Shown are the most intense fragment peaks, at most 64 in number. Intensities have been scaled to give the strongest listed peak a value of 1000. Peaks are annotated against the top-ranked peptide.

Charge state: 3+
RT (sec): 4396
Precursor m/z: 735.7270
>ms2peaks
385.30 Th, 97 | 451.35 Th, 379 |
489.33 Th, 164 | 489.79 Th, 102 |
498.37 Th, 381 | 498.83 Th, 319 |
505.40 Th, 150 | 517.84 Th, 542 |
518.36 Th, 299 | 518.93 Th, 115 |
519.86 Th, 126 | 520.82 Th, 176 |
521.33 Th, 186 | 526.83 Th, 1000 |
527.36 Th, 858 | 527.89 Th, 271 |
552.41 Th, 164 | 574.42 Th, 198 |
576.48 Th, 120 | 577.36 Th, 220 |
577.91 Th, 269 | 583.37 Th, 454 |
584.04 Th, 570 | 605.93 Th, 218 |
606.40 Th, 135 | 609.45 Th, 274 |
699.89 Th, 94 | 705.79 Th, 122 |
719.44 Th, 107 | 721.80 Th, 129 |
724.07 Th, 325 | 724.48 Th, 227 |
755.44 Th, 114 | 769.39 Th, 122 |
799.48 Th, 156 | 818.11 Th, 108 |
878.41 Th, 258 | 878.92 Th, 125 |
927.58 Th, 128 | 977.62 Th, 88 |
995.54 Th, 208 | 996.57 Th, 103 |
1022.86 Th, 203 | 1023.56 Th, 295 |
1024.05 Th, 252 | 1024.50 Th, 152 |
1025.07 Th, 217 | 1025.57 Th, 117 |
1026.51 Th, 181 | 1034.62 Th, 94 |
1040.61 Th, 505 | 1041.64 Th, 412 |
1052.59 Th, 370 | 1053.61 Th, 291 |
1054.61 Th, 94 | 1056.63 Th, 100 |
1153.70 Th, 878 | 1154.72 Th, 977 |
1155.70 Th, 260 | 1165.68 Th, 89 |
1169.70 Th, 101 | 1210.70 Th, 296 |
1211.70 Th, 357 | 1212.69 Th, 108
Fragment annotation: 451.35 (y1 +K[TMTpro]), 552.41 (y2 +T), 609.45 (y3 +G), 769.39 (y4 +C[Carbamidomethyl]), 385.30 (y4^2+), 995.54 (y6 +PE), 498.37 (y6^2+), 1052.59 (y7 +G), 526.83 (y7^2+), 1165.68 (y8 +L), 583.37 (y8^2+), 505.40 (b2 +[TMTpro]-TV), 755.44 (b4 +SY), 927.58 (b6 +N[Deamidated]G), 1040.61 (b7 +I), 520.82 (b7^2+), 1153.70 (b8 +L), 577.36 (b8^2+), 1210.70 (b9 +G), 605.93 (b9^2+), 574.42 (b3-H2O or y8-H2O^2+), 996.57 (y6 isotope), 1041.64 (b7 isotope), 1053.61 (y7 isotope)
Ranking:
1) [TMTpro]-TVSYN[Deamidated]GILGPEC[Carbamidomethyl]GTK[TMTpro] - probable
PTMs: a TMTpro tag on the N-terminus, deamidation on N5, carbamidomethylation on C12 and a TMTpro tag on K15 | Formula: C84[13C]14H159N19[15N]4O31S | Calculated monoisotopic mass: 2204.1644 Da | Mass error: -2.4 ppm | Intensity explained: 44%

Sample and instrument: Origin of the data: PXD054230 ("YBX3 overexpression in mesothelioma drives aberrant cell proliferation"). Taxon: Homo sapiens. OOPS (AGPC phase partition) interfaces and inputs solubilised in RapiGest, reduced, alkylated, trypsin digested, TMTpro labelled, high-pH reverse-phase fractionated; nano-LC C18 on Orbitrap Eclipse, DDA with TMT MS2/MS3. Proteins were cut into peptides with trypsin. Fragmentation | CID. Expect fragment mass errors of up to 0.5 m/z.